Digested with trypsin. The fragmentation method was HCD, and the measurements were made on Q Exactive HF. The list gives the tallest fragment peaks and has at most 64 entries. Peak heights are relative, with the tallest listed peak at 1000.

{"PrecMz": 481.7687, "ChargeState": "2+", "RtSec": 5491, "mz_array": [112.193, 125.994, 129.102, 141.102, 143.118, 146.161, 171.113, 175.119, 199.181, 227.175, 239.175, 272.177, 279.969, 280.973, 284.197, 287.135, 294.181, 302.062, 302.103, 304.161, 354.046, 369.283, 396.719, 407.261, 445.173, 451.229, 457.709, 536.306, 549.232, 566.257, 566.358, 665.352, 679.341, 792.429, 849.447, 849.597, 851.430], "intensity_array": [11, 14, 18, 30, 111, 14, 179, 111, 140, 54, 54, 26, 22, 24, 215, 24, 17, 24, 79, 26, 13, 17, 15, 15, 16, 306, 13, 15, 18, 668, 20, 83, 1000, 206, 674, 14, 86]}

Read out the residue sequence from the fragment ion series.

Neutral precursor mass: 961.523 Da, from m/z 481.7687 at charge 2+.

y series, reading in from the C-terminus, initial value water plus a proton (19.018):
y1 175.119: +156.101 = R
y2 304.161: +129.042 = E
y3 451.229: +147.068 = F
y4 566.257: +115.028 = D
y5 679.341: +113.084 = L/I
y6 792.429: +113.088 = L/I
y7 849.447: +57.018 = G
How far from the last y ion to MH+? 113.08 = L/I

b ladder as read from the N-terminus, with a proton (1.007) as the base:
b2 171.113: +170.106 = a gap that fits A + V, or G + L/I (order open)
b3 284.197: +113.084 = L/I

The peptide assignment is LGILDFER, for which the calculated mass is 961.523 Da. These steps cannot tell L from I.

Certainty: 99%
Marked peaks: 679.341 -> y5, 849.447 -> y7, 566.257 -> y4, 451.229 -> y3, 284.197 -> b3, 792.429 -> y6, 171.113 -> b2, 199.181 -> int. IL-CO, 143.118 -> a2, 175.119 -> y1, 227.175 -> int. IL, 304.161 -> y2, 287.135 -> y2-NH3, 549.232 -> y4-NH3, 396.719 -> y6²⁺